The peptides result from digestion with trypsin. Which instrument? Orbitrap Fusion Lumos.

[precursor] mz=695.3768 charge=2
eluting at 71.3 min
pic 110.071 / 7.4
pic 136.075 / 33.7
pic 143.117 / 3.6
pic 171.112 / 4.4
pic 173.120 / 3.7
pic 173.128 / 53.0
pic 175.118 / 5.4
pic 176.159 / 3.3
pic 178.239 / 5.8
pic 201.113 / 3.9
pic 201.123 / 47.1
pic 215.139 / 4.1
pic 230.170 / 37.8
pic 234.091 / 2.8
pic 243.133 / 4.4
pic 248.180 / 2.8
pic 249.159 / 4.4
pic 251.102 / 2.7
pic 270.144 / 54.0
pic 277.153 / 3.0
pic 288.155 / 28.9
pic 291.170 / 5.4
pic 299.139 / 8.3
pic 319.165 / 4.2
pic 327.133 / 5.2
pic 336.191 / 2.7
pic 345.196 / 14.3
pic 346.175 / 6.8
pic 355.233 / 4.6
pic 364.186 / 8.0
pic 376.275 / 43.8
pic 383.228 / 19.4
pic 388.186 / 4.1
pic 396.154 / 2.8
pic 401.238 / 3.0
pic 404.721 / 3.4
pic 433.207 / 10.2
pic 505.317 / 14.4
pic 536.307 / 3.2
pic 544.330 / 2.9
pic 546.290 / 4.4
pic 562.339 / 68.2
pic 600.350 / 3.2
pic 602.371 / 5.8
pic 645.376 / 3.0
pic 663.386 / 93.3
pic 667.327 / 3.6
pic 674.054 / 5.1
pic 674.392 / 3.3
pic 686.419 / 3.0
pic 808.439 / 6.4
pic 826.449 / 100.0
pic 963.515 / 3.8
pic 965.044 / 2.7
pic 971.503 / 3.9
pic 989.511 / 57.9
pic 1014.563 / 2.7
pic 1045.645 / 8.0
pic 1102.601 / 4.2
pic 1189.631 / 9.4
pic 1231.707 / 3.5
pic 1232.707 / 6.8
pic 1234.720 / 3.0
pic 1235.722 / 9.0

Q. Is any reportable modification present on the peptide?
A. Yes, it is modified: a TMT 6/10/11-plex tag on K10.

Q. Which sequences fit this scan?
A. SISLYYTGEK[+229.1629] (confidence 0.99)

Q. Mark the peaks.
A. y5 (826.449); y4 (663.386); y3 (562.339); y6 (989.511); b3-H2O (270.144); a2 (173.128); b2 (201.123); y1 (376.275); tag ion (230.170); immonium Y (136.075); b3 (288.155); b4-H2O (383.228); y2 (505.317); y8 (1189.631); internal YY-CO (299.139); internal SLY (364.186); internal SLY-H2O (346.175); y5-H2O (808.439); internal YY (327.133); b5-H2O (546.290); internal LY-CO (249.159); y7 (1102.601); y6-H2O (971.503); y5-H2O++ (404.721); internal LY (277.153); b4 (401.238); y4-H2O (645.376); y3-H2O (544.330)

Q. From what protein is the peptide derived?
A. Nucleolin (NCL, A0ABI7ZIZ4), residues 502 to 511.

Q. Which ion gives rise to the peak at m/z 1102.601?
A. m/z 1102.601 = y7; the last 7 residues (LYYTGEK), charge 1+.

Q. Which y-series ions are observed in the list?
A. y1, y2, y3, y4, y5, y6, y7 and y8.

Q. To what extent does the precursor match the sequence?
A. Calc. m/z 695.3768, error 0.0 ppm.